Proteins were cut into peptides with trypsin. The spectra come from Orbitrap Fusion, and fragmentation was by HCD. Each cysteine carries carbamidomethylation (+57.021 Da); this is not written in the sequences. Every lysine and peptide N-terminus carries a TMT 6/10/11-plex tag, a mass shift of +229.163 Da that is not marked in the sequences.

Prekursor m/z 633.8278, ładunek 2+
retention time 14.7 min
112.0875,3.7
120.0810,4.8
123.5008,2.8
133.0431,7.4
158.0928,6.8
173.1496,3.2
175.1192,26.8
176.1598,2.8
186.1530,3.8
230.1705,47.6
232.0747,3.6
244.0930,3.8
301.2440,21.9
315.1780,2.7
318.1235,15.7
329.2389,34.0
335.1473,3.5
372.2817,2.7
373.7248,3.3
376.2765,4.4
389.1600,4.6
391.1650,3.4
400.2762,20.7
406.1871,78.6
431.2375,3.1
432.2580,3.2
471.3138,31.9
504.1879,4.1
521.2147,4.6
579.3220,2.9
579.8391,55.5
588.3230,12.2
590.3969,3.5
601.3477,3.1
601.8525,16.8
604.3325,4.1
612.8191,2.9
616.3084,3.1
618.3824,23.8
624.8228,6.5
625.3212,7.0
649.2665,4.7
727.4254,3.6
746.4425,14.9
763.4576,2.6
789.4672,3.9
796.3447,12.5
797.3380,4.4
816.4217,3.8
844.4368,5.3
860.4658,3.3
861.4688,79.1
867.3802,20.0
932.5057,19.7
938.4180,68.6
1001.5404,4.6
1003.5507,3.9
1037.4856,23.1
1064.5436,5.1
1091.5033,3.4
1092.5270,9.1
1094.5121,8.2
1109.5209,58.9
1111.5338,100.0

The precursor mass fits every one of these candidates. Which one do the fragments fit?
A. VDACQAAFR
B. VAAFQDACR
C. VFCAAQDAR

B
b and y ions that find a matching peak: 4 for A, 15 for B and 4 for C.

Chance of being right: 99%
Assignments: 112.0875 is R-NH3 immonium, 120.0810 is F immonium, 133.0431 is C(cam) immonium, 158.0928 is y1-NH3, 175.1192 is y1, 230.1705 is intact tag, 232.0747 is internal-AC, 244.0930 is internal-QD, 301.2440 is a1, 318.1235 is y2-NH3, 329.2389 is b1, 335.1473 is y2, 372.2817 is a2, 389.1600 is y3-NH3, 391.1650 is internal-FQD, 400.2762 is b2, 406.1871 is y3, 471.3138 is b3, 504.1879 is y4-NH3, 521.2147 is y4, 618.3824 is b4, 624.8228 is prec-H2O(2+), 625.3212 is prec-H2O(2+) iso1, 746.4425 is b5, 796.3447 is y6, 844.4368 is b6-NH3, 861.4688 is b6, 867.3802 is y7, 932.5057 is b7, 938.4180 is y8, 1064.5436 is a8, 1092.5270 is b8